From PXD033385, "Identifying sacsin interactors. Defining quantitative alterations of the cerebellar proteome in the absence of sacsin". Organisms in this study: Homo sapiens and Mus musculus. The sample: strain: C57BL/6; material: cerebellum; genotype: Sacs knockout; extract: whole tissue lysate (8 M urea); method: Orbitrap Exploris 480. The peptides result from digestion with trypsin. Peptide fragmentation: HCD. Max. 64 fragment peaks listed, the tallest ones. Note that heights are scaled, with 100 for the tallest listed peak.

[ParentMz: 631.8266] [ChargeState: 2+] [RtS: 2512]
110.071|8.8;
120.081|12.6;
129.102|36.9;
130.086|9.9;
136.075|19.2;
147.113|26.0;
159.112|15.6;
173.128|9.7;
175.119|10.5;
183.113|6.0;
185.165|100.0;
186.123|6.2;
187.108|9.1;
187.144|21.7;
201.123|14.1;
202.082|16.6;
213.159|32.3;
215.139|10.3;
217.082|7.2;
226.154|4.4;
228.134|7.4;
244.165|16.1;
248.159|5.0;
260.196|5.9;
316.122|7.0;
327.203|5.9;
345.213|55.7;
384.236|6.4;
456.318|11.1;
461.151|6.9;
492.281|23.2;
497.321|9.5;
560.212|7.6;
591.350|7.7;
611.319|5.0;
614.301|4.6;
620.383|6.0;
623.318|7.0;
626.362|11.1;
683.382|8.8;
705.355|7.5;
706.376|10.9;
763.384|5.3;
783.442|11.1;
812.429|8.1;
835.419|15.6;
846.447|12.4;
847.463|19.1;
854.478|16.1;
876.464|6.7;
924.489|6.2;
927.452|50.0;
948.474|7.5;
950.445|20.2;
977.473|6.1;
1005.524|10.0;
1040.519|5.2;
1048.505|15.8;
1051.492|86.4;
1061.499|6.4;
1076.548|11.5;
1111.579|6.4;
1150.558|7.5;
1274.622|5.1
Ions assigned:
147.113,y1
248.159,y2
763.384,y7
876.464,y8
1005.524,y9
1076.548,y10
187.108,b2
129.102,y1-H2O
130.086,y1-NH3
159.112,a2
623.318,p-NH3^2
Best candidate: SVAELEELSGTK
Posterior probability: 0.90
Competing matches: none
Chemical formula: C53H91N13O22 | Backbone bonds with an ion: 6 of 11